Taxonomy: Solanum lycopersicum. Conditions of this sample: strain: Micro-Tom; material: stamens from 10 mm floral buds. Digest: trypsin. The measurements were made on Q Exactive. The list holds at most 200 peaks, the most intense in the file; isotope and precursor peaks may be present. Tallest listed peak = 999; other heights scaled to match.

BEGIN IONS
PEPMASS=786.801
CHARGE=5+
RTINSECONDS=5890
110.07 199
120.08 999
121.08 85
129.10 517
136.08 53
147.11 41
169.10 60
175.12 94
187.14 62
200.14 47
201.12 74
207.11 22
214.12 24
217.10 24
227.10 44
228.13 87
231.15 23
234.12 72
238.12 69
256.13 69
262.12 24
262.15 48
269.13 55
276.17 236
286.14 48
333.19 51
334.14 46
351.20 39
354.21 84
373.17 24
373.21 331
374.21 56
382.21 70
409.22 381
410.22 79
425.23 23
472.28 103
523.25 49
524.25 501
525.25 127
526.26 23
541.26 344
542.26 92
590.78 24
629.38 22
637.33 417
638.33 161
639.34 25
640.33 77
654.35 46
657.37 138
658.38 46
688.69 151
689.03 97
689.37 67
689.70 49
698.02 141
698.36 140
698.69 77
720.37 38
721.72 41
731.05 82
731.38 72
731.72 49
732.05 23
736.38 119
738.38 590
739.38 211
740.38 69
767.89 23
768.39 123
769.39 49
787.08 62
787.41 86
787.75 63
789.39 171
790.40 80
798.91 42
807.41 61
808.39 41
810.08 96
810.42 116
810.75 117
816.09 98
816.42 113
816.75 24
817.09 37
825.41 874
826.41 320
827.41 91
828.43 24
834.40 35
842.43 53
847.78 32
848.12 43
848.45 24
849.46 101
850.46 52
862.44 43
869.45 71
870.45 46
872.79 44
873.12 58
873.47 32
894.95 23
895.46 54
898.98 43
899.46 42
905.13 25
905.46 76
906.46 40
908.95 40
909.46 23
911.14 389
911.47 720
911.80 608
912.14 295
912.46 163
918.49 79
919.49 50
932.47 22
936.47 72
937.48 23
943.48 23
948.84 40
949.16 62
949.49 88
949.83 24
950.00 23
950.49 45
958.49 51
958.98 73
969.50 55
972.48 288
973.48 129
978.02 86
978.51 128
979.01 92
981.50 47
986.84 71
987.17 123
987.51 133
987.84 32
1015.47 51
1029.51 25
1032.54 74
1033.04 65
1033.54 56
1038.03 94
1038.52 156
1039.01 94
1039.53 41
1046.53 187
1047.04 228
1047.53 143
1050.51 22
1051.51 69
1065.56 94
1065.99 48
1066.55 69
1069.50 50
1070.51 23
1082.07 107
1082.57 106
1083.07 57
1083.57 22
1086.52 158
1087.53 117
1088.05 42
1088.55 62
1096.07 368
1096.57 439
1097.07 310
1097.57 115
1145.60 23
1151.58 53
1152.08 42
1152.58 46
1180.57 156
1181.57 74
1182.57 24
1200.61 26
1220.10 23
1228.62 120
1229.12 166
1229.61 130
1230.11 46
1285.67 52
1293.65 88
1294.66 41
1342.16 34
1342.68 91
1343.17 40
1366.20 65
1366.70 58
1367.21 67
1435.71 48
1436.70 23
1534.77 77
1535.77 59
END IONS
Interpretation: FKGPNIPDLYLSHNSLTGHVPASLGDLNFSTLDFSR, 98%
PTMs: none
Matched intensity: 63%
Backbone bonds with an ion: 23 of 35
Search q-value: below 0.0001
Neutral mass: 3928.969 Da
Stretches of unproven order: F1-K2, P4-I6, P7-D8, L9-Y10, L11-S12, H13-N14, T17-H19, P21-S23, L24-G25
Identified fragments: 110.07 is imm H, 120.08 is imm F, 121.08 is imm F 13C, 136.08 is imm Y, 169.10 is PA internal, 175.12 is y1, 200.14 is NI-CO internal, 201.12 is LS internal, 207.11 is b4-NH3++, 228.13 is NI internal, 234.12 is NF-CO internal, 238.12 is PAS-H2O internal, 256.13 is PAS internal, 262.12 is NF internal, 262.15 is y2, 269.13 is GPN internal, 276.17 is b2, 286.14 is LGD internal, 333.19 is b3, 373.17 is SLGD internal, 382.21 is GPNI internal, 409.22 is y3, 410.22 is y3 13C, 524.25 is y4, 525.25 is y4 13C, 541.26 is PASLGD internal, 542.26 is PASLGD internal 13C, 629.38 is a6, 637.33 is y5, 638.33 is y5 13C, 639.34 is y5 13C2, 657.37 is b6, 658.38 is b6 13C, 698.02 is b19+++, 698.36 is b19+++ 13C, 698.69 is b19+++ 13C2, 720.37 is y6-H2O, 731.05 is b20+++, 731.38 is b20+++ 13C, 731.72 is b20+++ 13C2, 732.05 is b20+++ 13C3, 738.38 is y6, 739.38 is y6 13C, 740.38 is y6 13C2, 798.91 is b14++, 807.41 is y7-H2O, 816.09 is b23+++, 816.42 is b23+++ 13C, 816.75 is b23+++ 13C2, 817.09 is b23+++ 13C3, 825.41 is y7, 826.41 is y7 13C, 827.41 is y7 13C2, 842.43 is b15++, 862.44 is y24+++, 869.45 is b8, 870.45 is b8 13C, 872.79 is b25+++, 873.12 is b25+++ 13C, 898.98 is b16++, 911.14 is b26+++, 911.47 is b26+++ 13C, 911.80 is b26+++ 13C2, 912.14 is b26+++ 13C3, 969.50 is b18-NH3++, 972.48 is y8, 973.48 is y8 13C, 986.84 is b28+++, 987.17 is b28+++ 13C, 987.51 is b28+++ 13C2, 987.84 is b28+++ 13C3, 1038.03 is b19-NH3++, 1046.53 is b19++, 1047.04 is b19++ 13C, 1047.53 is b19++ 13C2, 1069.50 is y9-NH3, 1070.51 is y9-NH3 13C, 1086.52 is y9, 1087.53 is y9 13C, 1096.07 is b20++, 1096.57 is b20++ 13C, 1097.07 is b20++ 13C2, 1097.57 is b20++ 13C3, 1145.60 is b10, 1366.20 is b26++, 1366.70 is b26++ 13C
Probable second peptide in the scan: HLVGGSANISDEIFGEFIVPEK (3+, m/z 786.74): 147.11 is y1, 373.21 is y3, 472.28 is y4, 736.38 is b8, 849.46 is b9, 918.49 is y8, 1051.51 is b11, 1065.56 is y9, 1180.57 is b12, 1293.65 is b13